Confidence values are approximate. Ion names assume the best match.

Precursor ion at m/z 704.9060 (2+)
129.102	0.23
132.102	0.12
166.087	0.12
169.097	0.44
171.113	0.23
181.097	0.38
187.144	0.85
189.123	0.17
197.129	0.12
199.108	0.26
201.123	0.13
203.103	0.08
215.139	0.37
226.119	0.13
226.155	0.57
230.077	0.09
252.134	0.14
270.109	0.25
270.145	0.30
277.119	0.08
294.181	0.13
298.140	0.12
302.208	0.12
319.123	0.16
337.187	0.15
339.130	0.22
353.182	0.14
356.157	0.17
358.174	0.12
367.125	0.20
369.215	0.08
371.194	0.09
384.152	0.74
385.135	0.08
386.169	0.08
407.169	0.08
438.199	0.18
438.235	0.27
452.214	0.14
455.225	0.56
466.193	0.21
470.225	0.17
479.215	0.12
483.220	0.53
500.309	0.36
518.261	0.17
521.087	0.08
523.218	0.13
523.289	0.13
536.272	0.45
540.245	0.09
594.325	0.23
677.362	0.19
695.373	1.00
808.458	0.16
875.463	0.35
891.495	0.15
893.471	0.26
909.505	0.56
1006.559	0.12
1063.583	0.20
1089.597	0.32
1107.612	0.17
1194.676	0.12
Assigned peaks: 132.102: y1, 189.123: y2, 302.208: y3, 500.309: y5, 1194.676: y12, 215.139: b2, 369.215: b7^2, 808.458: b8, 909.505: b9, 1006.559: b10, 1107.612: b11, 171.113: y2-18, 197.129: b2-18, 294.181: b3-18, 891.495: b9-18, 1089.597: b11-18, 187.144: a2, 252.134: internal ATP-18, 270.145: internal ATP, 298.140: internal PAE, 371.194: internal ATPT, 470.225: internal PAEAT, 523.289: internal PKPAE, 594.325: internal PKPAEA
Assignment: TLPKPAEATPTLGL (confidence 99%)
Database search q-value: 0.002
Protein's organism: Caenorhabditis elegans
Termini: one end was not made by the enzyme
Order not fixed by the main ion series: T1-L2, P3-E7

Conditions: The sample under study is from Caenorhabditis elegans. Conditions of this sample: strain: syp-4::ha(ie29); gfp::cosa-1(meIs8); genotype: HA-tagged SYP-4, GFP-tagged COSA-1; material: meiotic nuclei from germline; time: young adult (48 hours after L1); medium: peptone-enriched nematode growth medium with E. coli OP50; treatment: bait: anti-HA antibody (SYP-4::HA); extract: anti-HA immunoprecipitation, in-gel digestion. Peptides were generated by digestion with chymotrypsin.